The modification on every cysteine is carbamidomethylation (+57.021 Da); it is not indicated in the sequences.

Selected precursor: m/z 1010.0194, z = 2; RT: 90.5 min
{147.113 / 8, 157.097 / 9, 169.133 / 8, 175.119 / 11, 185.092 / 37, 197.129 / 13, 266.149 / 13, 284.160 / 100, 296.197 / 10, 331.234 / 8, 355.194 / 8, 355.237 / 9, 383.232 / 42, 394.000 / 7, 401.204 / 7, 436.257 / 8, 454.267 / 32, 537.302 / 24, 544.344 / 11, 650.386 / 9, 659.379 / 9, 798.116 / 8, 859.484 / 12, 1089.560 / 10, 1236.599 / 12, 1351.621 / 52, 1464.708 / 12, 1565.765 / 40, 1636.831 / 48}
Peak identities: 147.113 y1 | 331.234 y3 | 544.344 y6 | 659.379 y7 | 859.484 y9 | 1089.560 y11 | 1236.599 y12 | 1351.621 y13 | 1464.708 y14 | 1565.765 y15 | 1636.831 y16 | 185.092 b2 | 284.160 b3 | 383.232 b4 | 454.267 b5 | 266.149 b3-H2O | 436.257 b5-H2O | 537.302 b6-H2O | 650.386 b7-H2O | 157.097 a2 | 169.133 PV-CO internal | 197.129 PV internal | 296.197 PVV internal | 401.204 ATID internal
Proposed peptides:
  SPVVATIDFDDSIDAAAIAK | confident, 99%
Molecular formula: C89H143N21O32
Theoretical neutral mass: 2018.0208 Da
Precursor mass error: +1.7 ppm
Explained intensity: 93%
Backbone bonds with an ion: 13 of 19
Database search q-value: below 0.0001

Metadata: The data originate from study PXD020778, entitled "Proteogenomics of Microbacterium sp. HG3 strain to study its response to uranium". Sample source (organism): Microbacterium sp. Sample conditions: strain: HG3. The proteins were cleaved with trypsin. MS instrument: Q Exactive HF.